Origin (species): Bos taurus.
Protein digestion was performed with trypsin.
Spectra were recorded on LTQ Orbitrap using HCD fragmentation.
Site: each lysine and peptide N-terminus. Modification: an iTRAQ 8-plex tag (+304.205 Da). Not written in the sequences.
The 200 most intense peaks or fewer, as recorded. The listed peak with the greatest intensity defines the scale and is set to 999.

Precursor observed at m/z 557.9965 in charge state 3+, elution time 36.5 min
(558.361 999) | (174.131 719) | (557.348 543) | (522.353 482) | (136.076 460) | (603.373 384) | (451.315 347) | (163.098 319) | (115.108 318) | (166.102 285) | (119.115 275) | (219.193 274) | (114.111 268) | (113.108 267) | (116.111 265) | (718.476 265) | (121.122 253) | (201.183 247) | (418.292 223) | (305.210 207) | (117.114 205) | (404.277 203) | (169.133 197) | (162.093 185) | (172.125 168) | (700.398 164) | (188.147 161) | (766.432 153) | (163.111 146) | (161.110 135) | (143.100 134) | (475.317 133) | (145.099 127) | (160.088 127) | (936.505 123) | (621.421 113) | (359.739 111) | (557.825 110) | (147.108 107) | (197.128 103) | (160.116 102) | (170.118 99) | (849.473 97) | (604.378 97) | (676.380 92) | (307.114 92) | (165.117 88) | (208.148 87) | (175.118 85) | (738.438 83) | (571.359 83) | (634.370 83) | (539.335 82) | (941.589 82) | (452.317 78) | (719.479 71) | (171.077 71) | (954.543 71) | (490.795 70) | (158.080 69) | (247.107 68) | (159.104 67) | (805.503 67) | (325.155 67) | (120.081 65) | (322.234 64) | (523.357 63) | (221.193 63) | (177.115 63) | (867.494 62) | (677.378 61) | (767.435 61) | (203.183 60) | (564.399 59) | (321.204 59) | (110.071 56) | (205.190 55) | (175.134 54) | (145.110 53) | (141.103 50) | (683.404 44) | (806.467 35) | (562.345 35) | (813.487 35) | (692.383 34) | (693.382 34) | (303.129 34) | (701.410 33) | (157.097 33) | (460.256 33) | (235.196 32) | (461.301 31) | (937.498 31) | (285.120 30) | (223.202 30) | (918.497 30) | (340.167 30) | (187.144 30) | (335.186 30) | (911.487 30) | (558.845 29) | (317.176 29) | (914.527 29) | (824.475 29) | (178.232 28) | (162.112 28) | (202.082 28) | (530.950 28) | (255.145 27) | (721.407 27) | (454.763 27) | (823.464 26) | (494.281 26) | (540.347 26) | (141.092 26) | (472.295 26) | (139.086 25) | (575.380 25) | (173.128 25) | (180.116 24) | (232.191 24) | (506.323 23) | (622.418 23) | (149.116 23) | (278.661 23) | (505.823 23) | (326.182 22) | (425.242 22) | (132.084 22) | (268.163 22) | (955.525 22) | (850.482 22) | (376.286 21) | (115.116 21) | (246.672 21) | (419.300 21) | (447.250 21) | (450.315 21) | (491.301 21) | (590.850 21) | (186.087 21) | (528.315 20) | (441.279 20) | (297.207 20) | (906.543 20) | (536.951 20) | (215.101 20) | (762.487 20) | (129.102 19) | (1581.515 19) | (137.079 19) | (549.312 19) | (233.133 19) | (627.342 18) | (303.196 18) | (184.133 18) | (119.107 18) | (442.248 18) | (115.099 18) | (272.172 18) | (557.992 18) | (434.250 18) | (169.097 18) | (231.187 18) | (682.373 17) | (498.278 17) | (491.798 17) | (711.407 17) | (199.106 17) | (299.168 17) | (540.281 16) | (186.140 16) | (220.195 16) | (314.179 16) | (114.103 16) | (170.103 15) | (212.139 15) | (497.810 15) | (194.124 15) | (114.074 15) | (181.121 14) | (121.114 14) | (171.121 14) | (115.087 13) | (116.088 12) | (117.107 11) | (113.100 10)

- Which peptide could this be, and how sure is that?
  LGQYTSPVAK (confidence 99%)

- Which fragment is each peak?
  m/z 113.108: reporter ion
m/z 114.103: reporter ion
m/z 114.111: reporter ion
m/z 115.108: reporter ion
m/z 115.116: reporter ion
m/z 116.111: reporter ion
m/z 117.107: reporter ion
m/z 117.114: reporter ion
m/z 119.107: reporter ion
m/z 119.115: reporter ion
m/z 121.114: reporter ion
m/z 121.122: reporter ion
m/z 136.076: imm(Y)
m/z 137.079: imm(Y) 13C
m/z 268.163: int(PVA)
m/z 305.210: cleaved tag
m/z 359.739: y4(2+)
m/z 418.292: b1
m/z 451.315: y1
m/z 452.317: y1 13C
m/z 475.317: b2
m/z 522.353: y2
m/z 523.357: y2 13C
m/z 575.380: a3
m/z 603.373: b3
m/z 604.378: b3 13C
m/z 621.421: y3
m/z 718.476: y4
m/z 719.479: y4 13C
m/z 738.438: a4
m/z 766.432: b4
m/z 767.435: b4 13C
m/z 805.503: y5
m/z 849.473: b5-18
m/z 850.482: b5-18 13C
m/z 867.494: b5
m/z 906.543: y6
m/z 936.505: b6-18

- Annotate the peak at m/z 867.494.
  Ion: b5. m/z: 867.494. Corresponds to the first 5 residues (LGQYT), charge 1+.